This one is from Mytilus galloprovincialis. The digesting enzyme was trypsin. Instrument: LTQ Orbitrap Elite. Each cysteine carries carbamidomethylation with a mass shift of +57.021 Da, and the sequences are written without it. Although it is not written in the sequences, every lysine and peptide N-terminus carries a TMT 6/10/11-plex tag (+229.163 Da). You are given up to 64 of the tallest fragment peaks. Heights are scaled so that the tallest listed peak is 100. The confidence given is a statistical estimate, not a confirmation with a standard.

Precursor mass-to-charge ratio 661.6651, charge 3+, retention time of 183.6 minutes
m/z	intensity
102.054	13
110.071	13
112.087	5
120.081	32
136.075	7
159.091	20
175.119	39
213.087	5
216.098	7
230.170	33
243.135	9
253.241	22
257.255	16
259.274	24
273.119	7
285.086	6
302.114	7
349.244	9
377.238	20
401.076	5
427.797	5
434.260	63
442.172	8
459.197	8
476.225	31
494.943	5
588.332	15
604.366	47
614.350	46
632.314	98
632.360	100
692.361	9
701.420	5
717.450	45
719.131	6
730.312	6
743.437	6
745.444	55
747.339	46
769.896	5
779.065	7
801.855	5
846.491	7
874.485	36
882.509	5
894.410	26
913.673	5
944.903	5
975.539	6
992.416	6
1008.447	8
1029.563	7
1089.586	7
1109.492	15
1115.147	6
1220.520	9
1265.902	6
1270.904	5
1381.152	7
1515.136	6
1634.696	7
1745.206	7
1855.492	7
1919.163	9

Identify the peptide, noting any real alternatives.
- FGPTLETNFDGVWDR, 99%

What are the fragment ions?
102.05: imm. E | 112.09: imm. R-NH3 | 120.08: imm. F | 159.09: imm. W | 175.12: y1 | 216.10: internal-TN | 230.17: intact tag | 243.14: internal-LE | 273.12: y2-NH3 | 302.11: internal-WD | 349.24: a1 | 377.24: b1 | 434.26: b2 | 459.20: y3-NH3 | 476.23: y3 | 604.37: a4 | 614.35: b4-H2O | 632.31: y5 | 632.36: b4 | 717.45: a5 | 730.31: y6-NH3 | 745.44: b5 | 747.34: y6 | 846.49: a6 | 874.49: b6 | 894.41: y7 | 975.54: b7 | 1008.45: y8 | 1089.59: b8 | 1109.49: y9